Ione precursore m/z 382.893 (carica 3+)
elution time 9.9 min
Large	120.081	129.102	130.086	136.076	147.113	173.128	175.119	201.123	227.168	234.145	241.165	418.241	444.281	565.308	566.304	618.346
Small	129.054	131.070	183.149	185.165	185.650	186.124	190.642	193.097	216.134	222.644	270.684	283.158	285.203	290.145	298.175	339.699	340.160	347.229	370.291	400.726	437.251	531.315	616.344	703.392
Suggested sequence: RKIMSSPLSK
Chance of being right: 0.99
Lower-ranked matches: none
Modifications: none | Chemical formula: C49H91N15O14S | Theoretical neutral mass: 1145.6591 Da | Backbone bonds with an ion: 7 of 9 | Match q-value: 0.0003 | Measured neutral mass: 1145.657 Da | Order not fixed by the main ion series: R1-K2, I3-M4
Annotated peaks:
y1 +K	147.113
y2 +S	234.145
y3 +L	347.229
y4 +P	444.281
y4^2+	222.644
y5 +S	531.315
y6 +S	618.346
b2 +RK	285.203
b6	703.392
b7^2+ +P	400.726
y1-18	129.102
y1-17	130.086
y2-18	216.134
b3-18^2+	190.642
a3	370.291
int. SPL	298.175

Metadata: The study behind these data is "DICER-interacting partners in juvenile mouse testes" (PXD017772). Sample origin: Mus musculus. The study asks which proteins interact with the endonuclease DICER in male germ cells, as part of work on DICER's role in processing pericentric major satellite repeat transcripts during spermatogenesis. DICER was immunoprecipitated from juvenile mouse testis lysate in two replicates and compared with a rabbit IgG control immunoprecipitation. Experimental condition: material: testis lysate; time: 17-18 days postpartum; treatment: anti-DICER immunoprecipitation; extract: immunoprecipitate, on-bead trypsin digest. Proteins were subjected to digestion with trypsin. Tandem mass spectra were obtained on Q Exactive HF-X by means of HCD fragmentation.